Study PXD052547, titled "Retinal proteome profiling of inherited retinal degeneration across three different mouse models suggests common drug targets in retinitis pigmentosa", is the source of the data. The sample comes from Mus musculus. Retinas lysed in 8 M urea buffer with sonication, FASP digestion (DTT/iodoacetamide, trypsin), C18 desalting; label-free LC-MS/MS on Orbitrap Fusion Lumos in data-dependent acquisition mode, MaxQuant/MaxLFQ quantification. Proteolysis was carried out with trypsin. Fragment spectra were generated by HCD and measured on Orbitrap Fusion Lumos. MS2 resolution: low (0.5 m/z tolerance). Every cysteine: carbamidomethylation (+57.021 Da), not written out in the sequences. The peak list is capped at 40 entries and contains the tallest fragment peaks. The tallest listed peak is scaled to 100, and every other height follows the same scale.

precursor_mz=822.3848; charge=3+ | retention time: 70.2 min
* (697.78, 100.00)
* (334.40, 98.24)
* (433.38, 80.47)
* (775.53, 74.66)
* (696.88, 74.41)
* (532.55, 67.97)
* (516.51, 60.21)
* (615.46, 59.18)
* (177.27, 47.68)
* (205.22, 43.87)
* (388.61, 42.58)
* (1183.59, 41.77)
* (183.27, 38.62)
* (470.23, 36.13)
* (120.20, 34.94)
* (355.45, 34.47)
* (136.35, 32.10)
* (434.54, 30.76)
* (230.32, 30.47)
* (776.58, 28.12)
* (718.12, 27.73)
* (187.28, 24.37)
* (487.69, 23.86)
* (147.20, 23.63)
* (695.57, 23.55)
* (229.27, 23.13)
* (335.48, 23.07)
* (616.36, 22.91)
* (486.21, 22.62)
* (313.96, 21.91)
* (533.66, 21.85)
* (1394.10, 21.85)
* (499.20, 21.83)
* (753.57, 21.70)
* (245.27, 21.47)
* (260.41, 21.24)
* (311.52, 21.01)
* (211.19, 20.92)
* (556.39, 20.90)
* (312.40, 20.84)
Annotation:
147.20 → y1
260.41 → y2
516.51 → y4
615.46 → y5
775.53 → y6
470.23 → y7++
696.88 → y11++
205.22 → b2
334.40 → b3
433.38 → b4
532.55 → b5
695.57 → b6
187.28 → b2-H2O
177.27 → a2
388.61 → y3 or y6++
120.20 → immonium F
136.35 → immonium Y
434.54 → b4 iso1
533.66 → b5 iso1
616.36 → y5 iso1
776.58 → y6 iso1
Possible sequences:
1) GFEVVYM(ox)TEPIDEYCVQQLK picked at isotope +1 90%
Explained intensity: 63% | Source protein: Heat shock protein HSP 90-beta (Hsp90ab1, P11499) | Protein's organism: Mus musculus | Observed mass: 2464.133 Da (M+1 peak) | Stretches of unproven order: G1-F2, M7-E9, P10-E13